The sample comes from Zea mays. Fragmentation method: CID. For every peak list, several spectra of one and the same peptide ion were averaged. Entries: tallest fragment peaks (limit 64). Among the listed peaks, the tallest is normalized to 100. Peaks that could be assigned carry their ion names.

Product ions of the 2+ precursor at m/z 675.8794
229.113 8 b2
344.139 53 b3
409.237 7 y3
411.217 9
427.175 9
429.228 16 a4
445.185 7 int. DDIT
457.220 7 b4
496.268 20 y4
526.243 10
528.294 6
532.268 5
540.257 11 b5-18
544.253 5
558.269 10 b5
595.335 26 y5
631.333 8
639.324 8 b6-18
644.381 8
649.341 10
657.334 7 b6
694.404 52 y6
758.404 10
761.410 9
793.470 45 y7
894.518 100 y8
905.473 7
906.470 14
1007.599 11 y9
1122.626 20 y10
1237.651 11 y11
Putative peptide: LDDITVVVSYVK
Probability correct: 99%
Chemical formula: C62H103N13O20 | Theoretical neutral mass: 1349.7442 Da | Matched intensity: 79% | Cleavages seen: 9 of 11 | Residues whose order the peaks leave open: Y10-K12